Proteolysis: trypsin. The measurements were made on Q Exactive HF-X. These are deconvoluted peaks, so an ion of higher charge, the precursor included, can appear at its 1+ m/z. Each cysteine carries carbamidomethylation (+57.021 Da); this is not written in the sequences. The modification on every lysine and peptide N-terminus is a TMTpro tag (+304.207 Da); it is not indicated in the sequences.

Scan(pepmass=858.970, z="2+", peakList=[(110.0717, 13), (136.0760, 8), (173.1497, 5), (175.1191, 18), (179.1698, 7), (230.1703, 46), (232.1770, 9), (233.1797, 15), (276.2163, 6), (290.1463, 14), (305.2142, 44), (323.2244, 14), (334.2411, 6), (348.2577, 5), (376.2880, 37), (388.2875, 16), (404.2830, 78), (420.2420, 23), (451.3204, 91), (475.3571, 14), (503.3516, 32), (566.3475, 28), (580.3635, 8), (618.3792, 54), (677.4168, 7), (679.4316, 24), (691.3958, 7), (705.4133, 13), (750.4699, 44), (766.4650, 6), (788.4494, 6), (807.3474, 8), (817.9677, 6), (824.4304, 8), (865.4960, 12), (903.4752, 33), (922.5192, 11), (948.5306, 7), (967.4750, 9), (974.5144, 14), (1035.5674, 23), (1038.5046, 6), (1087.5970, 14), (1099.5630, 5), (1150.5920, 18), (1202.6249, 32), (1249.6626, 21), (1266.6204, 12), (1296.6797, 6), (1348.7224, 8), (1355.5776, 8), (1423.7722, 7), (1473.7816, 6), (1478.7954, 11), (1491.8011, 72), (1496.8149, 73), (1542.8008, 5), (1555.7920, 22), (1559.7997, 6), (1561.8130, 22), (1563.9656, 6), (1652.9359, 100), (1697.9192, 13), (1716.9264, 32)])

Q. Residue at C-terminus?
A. Lysine (K)

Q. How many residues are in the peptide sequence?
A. The peptide has 10 residues.

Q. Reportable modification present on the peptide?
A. Modified: yes (oxidation on M5).

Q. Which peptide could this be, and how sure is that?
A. VVDSM(+15.99)DALDK (secure)

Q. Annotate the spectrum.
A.
m/z 451.3204: y1
m/z 566.3475: y2
m/z 679.4316: y3
m/z 750.4699: y4
m/z 865.4960: y5
m/z 1099.5630: y7
m/z 404.2830: b1
m/z 503.3516: b2
m/z 618.3792: b3
m/z 705.4133: b4
m/z 967.4750: b6
m/z 1038.5046: b7
m/z 1266.6204: b9
m/z 948.5306: y6-CH4SO
m/z 1035.5674: y7-CH4SO
m/z 1150.5920: y8-CH4SO
m/z 1249.6626: y9-CH4SO
m/z 788.4494: b5-CH4SO
m/z 903.4752: b6-CH4SO
m/z 974.5144: b7-CH4SO
m/z 1087.5970: b8-CH4SO
m/z 1202.6249: b9-CH4SO
m/z 376.2880: a1
m/z 475.3571: a2
m/z 677.4168: a4
m/z 1716.9264: prec
m/z 305.2142: cleaved tag

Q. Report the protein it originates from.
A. Large ribosomal subunit protein uL29m (MRPL47, Q9HD33), residues 135 to 144.

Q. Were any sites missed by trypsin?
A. Count: 0.

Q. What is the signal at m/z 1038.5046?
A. For m/z 1038.5046, the assignment is b7: the first 7 residues (VVDSMDA), charge 1+.